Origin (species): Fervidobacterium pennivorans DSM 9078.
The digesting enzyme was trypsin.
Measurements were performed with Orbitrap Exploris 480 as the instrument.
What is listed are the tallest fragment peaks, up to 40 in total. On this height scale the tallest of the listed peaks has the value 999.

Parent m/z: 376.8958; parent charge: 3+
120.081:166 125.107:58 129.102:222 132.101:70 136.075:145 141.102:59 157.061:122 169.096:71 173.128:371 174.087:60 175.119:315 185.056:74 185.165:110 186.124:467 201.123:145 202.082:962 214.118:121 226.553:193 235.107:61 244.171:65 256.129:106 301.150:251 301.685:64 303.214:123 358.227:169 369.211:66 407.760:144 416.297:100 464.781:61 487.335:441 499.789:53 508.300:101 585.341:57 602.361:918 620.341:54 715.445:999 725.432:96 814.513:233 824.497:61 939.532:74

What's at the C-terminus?
Arginine, symbol R.

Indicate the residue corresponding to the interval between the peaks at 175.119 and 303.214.
Delta = 128.095; match: lysine (K) (residue mass 128.095).

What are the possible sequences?
LSNVLDAIKR
ID confidence: confident, 99%
Not ruled out: none found

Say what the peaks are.
173.128 -> a2; 174.087 -> SN-CO internal; 175.119 -> y1; 186.124 -> NV-CO internal; 201.123 -> b2; 202.082 -> SN internal; 214.118 -> NV internal; 244.171 -> y4^2; 301.150 -> SNV internal; 301.685 -> y5^2; 303.214 -> y2; 358.227 -> y6^2; 407.760 -> y7^2; 416.297 -> y3; 464.781 -> y8^2; 487.335 -> y4; 499.789 -> y9-NH3^2; 508.300 -> y9^2; 602.361 -> y5; 715.445 -> y6; 814.513 -> y7

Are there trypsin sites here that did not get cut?
The enzyme failed to cut after K9, giving a count of 1.

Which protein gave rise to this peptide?
DAK2 domain fusion protein YloV (Ferpe_0055, H9U9M4), residues 64 to 73.